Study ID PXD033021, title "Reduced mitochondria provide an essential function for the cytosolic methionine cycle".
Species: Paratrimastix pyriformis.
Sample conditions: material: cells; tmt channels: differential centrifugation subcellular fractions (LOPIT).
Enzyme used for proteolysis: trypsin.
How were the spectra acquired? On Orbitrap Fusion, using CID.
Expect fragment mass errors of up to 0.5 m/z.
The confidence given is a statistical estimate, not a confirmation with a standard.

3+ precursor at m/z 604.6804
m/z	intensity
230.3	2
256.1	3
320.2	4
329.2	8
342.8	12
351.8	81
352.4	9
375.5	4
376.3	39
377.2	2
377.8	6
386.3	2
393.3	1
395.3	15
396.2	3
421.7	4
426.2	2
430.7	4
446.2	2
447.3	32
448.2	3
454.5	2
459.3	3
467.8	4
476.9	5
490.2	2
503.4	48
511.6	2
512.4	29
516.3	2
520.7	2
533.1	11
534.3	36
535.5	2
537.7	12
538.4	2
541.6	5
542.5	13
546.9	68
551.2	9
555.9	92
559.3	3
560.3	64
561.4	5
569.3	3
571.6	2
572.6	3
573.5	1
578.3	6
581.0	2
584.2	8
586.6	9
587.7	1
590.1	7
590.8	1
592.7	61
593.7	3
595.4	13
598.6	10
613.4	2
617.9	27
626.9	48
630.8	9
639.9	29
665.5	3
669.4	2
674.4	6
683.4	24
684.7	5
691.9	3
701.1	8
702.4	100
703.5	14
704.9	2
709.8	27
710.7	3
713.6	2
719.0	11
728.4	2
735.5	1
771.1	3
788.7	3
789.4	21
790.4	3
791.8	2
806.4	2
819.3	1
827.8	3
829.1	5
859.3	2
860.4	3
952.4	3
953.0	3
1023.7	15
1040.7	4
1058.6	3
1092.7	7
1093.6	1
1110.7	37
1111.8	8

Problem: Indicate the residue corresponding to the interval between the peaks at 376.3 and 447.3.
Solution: The observed gap, 71.0, agrees with the residue mass of alanine (A), 71.0.

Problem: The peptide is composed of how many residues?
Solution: Peptide length = 15 residues.

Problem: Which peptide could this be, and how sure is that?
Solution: (tmt)-SAATPPPTASPASAK(tmt) (almost certain)

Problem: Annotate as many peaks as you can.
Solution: 351.8 y5++; 376.3 y1; 377.2 y1 isotope; 395.3 y6++; 447.3 y2; 448.2 y2 isotope; 459.3 b3; 476.9 b8++; 503.4 b9-H2O++; 512.4 b9++; 516.3 y3-H2O; 534.3 y3; 535.5 y3 isotope; 546.9 b10-H2O++; 555.9 b10++; 560.3 b4; 561.4 b4 isotope; 595.4 b11-H2O++; 617.9 y11-H2O++; 626.9 y11++; 630.8 b12-H2O++; 639.9 b12++; 683.4 b13++; 702.4 y5; 703.5 y5 isotope; 709.8 b14-H2O++; 719.0 b14++; 789.4 y6; 790.4 y6 isotope; 860.4 y7; 1058.6 y9; 1110.7 b10; 1111.8 b10 isotope

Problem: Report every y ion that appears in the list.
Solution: y1, y2, y3, y5, y6, y7, y9 and y11.

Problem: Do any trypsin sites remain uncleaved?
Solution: It has none.

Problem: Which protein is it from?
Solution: G domain-containing protein (PAPYR_382, A0ABQ8UYD6), residues 37 to 51.